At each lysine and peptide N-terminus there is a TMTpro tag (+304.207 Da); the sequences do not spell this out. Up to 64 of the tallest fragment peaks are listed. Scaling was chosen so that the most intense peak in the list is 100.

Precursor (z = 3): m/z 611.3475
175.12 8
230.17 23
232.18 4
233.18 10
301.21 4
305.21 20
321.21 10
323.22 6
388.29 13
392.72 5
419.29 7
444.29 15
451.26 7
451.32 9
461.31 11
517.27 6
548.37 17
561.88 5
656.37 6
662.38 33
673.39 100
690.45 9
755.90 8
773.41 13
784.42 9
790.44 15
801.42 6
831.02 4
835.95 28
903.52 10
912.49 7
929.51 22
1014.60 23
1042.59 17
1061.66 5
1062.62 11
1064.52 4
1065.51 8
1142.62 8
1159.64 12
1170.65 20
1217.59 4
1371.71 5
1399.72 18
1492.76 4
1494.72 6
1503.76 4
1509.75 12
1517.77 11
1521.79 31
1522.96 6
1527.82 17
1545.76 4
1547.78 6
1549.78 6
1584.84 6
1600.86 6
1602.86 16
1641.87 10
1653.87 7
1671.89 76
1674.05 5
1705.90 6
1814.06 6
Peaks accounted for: 451.32 y1 +K, 662.38 y4 +GD(-18.01)G, 790.44 y5 +Q, 903.52 y6 +L, 1159.64 y8 +QQ, 1371.71 y10 +PD, 461.31 b1 +R, 673.39 b3 +PD, 929.51 b5 +QQ, 1042.59 b6 +L, 1170.65 b7 +Q, 773.41 y5-NH3, 656.37 b3-NH3, 784.42 b4-NH3, 392.72 b4-NH3++, 912.49 b5-NH3, 1014.60 a6, 305.21 cleaved tag
Leading candidate: RPDQQLQGD(-18.01)GK
Match probability: 0.85
Other possibilities: something else (prob. 0.15)
Theoretical neutral mass: 1831.0197 Da
Share of listed intensity explained: 41%
Backbone bonds with an ion: 6 of 10
From protein: SERPINE1 mRNA-binding protein 1 (Serbp1, Q9CY58)
Location: 112-122
Protein's organism: Mus musculus
Order not shown by the fragments: P2-D3, G8-G10

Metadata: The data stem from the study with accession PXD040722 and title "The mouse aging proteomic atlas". Organism: Mus musculus. Sample conditions: strain: C57BL/6J; genotype: wild type; mixed in run: ages 6, 15, 24 and 30 months. The protease used was trypsin. For these measurements the instrument was Orbitrap Fusion Lumos.